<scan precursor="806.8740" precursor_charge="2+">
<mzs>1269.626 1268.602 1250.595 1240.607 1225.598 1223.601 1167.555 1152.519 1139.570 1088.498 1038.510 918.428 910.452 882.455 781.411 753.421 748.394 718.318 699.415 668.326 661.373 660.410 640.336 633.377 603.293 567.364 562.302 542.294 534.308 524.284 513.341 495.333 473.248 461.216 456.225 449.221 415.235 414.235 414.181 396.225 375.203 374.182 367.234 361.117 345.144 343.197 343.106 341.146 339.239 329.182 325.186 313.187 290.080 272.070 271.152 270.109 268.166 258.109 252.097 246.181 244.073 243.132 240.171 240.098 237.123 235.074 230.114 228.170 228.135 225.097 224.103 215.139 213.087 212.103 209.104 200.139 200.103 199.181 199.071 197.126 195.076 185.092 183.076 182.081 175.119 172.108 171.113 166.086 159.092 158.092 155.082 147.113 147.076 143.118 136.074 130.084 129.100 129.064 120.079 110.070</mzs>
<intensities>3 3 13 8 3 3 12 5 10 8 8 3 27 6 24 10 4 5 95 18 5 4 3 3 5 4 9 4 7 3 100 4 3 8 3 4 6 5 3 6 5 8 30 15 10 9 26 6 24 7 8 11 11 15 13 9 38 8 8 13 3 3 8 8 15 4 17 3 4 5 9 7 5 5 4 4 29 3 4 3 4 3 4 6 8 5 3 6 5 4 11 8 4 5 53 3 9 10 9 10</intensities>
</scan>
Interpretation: RNPGGWLEQETYY
Match confidence: 99%
Lower-ranked matches: none in contention
Chemical formula: C73H101N19O23 | Matched intensity: 20% | Cleavages seen: 8 of 12 | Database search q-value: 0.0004
Peaks accounted for:
136.074 imm(Y)
910.452 b8
781.411 b7
668.326 b6
271.152 b2
1250.595 b11-H2O
1167.555 b10
345.144 y2
1038.510 b9
1240.607 a11
182.081 y1
882.455 a8
159.092 imm(W)
1268.602 b11

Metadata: The study covers Spodoptera frugiperda and Trichoplusia ni. Digestion enzyme: trypsin. Charge deconvolution was applied to those fragments whose charge was readable.